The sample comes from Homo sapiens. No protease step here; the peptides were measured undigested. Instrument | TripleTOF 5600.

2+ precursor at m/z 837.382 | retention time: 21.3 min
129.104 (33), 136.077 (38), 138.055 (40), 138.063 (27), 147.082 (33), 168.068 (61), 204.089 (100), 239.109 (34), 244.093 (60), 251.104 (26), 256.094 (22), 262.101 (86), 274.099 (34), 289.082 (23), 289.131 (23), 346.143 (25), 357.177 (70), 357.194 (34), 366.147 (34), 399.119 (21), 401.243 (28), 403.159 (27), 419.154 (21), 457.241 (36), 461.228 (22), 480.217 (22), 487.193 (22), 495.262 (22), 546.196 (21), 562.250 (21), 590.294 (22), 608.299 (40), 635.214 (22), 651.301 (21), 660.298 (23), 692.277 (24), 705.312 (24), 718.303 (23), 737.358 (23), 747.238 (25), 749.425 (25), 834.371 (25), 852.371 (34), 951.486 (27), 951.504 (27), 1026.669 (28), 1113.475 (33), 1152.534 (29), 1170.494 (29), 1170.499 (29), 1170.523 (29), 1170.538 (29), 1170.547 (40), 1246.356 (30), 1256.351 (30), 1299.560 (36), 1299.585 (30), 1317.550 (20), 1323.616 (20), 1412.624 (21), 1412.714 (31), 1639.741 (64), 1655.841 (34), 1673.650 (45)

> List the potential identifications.
IDQFGFNDEKFADQ (0.99)

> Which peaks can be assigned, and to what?
244.09: y2-H2O, 262.10: y2, 357.18: b3, 480.22: y4, 590.29: y5-H2O, 608.30: y5, 737.36: y6, 834.37: y7-H2O, 852.37: y7, 1113.48: y9, 1170.50: y10, 1299.56: y11-H2O, 1317.55: y11, 1323.62: b11-H2O, 1412.62: b12

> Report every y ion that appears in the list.
y2, y4, y5, y6, y7, y9, y10 and y11.

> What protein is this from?
Serine/threonine-protein phosphatase 6 regulatory subunit 3 (PPP6R3, Q5H9R7), residues 559 to 572.